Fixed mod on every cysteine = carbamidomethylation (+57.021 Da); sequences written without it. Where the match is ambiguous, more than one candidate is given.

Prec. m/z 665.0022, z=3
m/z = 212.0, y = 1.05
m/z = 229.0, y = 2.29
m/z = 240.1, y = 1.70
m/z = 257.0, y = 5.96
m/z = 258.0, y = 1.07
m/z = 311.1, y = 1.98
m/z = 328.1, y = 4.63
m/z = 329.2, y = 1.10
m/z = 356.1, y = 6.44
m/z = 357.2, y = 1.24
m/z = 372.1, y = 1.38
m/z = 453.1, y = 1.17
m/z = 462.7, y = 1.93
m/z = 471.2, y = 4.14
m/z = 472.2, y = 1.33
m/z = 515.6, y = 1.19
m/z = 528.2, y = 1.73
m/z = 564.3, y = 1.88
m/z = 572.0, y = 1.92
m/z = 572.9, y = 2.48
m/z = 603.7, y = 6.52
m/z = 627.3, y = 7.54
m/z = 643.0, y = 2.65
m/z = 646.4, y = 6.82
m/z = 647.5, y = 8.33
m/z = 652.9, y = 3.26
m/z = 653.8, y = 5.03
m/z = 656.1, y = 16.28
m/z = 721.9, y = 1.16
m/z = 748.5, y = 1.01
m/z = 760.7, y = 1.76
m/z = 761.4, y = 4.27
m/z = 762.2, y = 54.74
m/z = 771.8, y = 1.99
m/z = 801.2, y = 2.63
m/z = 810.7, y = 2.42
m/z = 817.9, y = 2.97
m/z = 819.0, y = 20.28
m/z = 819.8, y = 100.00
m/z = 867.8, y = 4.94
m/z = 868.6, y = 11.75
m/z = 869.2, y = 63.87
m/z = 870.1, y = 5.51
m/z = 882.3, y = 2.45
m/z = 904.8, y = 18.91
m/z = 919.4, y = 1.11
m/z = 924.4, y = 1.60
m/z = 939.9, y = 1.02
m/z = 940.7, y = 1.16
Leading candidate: GGAAVDPDSGLEHSAHVLEK(+4)
Conf.: 0.99
Elemental formula: C84H129[2H]4N25O31
Calculated monoisotopic mass: 1991.9850 Da
Precursor error: -0.1 ppm
Share of listed intensity explained: 71%
Cleavages seen: 5 of 19
Protein match: Poly [ADP-ribose] polymerase 1 (PARP1, P09874)
Species: Homo sapiens
Observed mass: 1991.985 Da
Order not fixed by the main ion series: G1-A3, P7-D8, S9-K20
Peak labels: 656.1: y12²⁺ | 762.2: y14²⁺ | 819.8: y15²⁺ | 869.2: y16²⁺ | 904.8: y17²⁺ | 257.0: b4 | 356.1: b5 | 471.2: b6 | 229.0: a4 | 328.1: a5 | 647.5: b14²⁺ or y12-NH3²⁺ | 357.2: b5 iso1 | 472.2: b6 iso1

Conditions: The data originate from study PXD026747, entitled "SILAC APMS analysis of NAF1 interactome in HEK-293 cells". This sample is of Homo sapiens origin. Sample details: strain: Flp-In T-REx 293; material: cells; time: 3 h induction. Digestion protease: trypsin. These spectra were measured on LTQ Orbitrap Elite. Fragment masses are of low resolution, good to about 0.5 m/z.